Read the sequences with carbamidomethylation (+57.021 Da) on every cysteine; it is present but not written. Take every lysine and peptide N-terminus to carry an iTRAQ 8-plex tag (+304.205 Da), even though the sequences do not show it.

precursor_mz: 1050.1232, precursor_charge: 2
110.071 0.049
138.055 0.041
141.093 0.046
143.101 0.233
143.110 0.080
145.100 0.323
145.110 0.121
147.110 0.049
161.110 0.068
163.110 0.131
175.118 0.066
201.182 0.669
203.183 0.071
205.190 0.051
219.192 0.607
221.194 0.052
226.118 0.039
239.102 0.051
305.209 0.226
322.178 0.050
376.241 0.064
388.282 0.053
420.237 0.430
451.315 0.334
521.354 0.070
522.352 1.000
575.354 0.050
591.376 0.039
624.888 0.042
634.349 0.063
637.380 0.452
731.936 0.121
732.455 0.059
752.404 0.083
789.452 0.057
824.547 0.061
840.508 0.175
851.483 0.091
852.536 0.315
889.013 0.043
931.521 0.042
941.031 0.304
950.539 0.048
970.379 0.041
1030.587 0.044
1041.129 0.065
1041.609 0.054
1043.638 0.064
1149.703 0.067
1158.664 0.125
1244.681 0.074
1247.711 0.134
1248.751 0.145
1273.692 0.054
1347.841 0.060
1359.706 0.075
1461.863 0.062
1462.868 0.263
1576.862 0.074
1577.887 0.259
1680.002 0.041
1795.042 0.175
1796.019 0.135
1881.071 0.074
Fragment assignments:
m/z 451.315: y1 +K
m/z 522.352: y2 +A
m/z 637.380: y3 +N(deam)
m/z 752.404: y4 +D
m/z 950.539: y6 +VV
m/z 1247.711: y9 +PSL
m/z 1680.002: y10 +K
m/z 840.508: y10^2
m/z 420.237: b1 +D
m/z 852.536: b2 +K
m/z 1149.703: b5 +PSL
m/z 575.354: b5^2
m/z 624.888: b6^2 +V
m/z 1347.841: b7 +V
m/z 1462.868: b8 +D
m/z 731.936: b8^2
m/z 1577.887: b9 +N(deam)
m/z 789.452: b9^2
m/z 824.547: a2
m/z 1041.609: precursor-17^2
m/z 305.209: cleaved tag
Candidate: DKPSLVVDN(deam)AK
Conf.: 0.99
Modified residues: deamidation on N9
Calculated mass: 2098.2402 Da
Mass error: -4.0 ppm
Bonds covered: 8 of 10
Protein: Adenylyl cyclase-associated protein (C7M84_004819, A0A3R7PMB6)
Position in protein: 402-412
Taxon: Penaeus vannamei
Observed mass: 2098.232 Da

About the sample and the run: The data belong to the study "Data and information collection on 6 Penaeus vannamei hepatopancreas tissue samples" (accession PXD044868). The sample under study is from Penaeus vannamei. Proteins were proteolysed with trypsin. The spectra were recorded on Q Exactive HF.